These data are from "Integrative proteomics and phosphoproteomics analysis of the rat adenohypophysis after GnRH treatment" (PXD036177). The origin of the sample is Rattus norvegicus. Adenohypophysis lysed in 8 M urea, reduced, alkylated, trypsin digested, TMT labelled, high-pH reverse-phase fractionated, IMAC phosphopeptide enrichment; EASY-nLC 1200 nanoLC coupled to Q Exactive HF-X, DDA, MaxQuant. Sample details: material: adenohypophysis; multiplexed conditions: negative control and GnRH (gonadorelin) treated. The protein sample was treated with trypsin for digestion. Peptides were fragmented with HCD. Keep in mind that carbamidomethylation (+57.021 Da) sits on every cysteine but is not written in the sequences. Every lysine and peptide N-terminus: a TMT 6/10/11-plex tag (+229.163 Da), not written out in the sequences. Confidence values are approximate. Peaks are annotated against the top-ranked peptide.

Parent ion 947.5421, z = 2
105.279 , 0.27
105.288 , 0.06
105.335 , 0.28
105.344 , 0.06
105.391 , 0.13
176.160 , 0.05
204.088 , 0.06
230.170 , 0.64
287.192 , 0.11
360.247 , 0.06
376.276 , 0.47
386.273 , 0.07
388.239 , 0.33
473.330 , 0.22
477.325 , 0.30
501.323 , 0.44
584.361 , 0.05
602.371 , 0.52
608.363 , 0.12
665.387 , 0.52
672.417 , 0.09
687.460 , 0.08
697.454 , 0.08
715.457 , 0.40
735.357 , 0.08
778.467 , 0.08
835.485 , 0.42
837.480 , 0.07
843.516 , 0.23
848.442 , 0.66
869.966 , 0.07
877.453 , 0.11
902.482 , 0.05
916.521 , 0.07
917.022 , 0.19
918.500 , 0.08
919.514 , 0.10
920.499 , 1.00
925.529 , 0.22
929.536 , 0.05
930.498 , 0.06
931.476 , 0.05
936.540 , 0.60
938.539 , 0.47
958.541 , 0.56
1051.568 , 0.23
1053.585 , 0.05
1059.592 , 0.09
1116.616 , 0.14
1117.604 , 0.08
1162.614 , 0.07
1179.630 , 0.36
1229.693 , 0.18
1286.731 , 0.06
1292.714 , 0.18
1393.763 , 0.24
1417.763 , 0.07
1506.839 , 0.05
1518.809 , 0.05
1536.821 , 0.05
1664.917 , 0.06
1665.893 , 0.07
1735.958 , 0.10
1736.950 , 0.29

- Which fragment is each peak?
  376.276 is y1 +K | 477.325 is y2 +T | 608.363 is y3 +M | 665.387 is y4 +G | 778.467 is y5 +I | 835.485 is y6 +G | 936.540 is y7 +T | 1051.568 is y8 +D | 1179.630 is y9 +Q | 1292.714 is y10 +I | 1393.763 is y11 +T | 1506.839 is y12 +I | 287.192 is b1 +G | 388.239 is b2 +T | 501.323 is b3 +I | 602.371 is b4 +T | 715.457 is b5 +I | 843.516 is b6 +Q | 958.541 is b7 +D | 1059.592 is b8 +T | 1116.616 is b9 +G | 1229.693 is b10 +I | 1286.731 is b11 +G | 1417.763 is b12 +M | 1518.809 is b13 +T | 919.514 is y7-17 | 1162.614 is y9-17 | 584.361 is b4-18 | 697.454 is b5-18 | 360.247 is a2 | 473.330 is a3 | 687.460 is a5 | 938.539 is precursor-18(2+) | 230.170 is whole tag

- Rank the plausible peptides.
  GTITIQDTGIGMTK
Conf.: confident, 99%

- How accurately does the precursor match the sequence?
  Since the calculated m/z is 947.5396, the error works out to +2.6 ppm.

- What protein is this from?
  Heat shock protein 75 kDa, mitochondrial (Trap1, Q5XHZ0), residues 154 to 167.

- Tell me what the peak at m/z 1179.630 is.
  m/z 1179.630 is y9: the last 9 residues (QDTGIGMTK), charge 1+.

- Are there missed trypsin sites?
  No.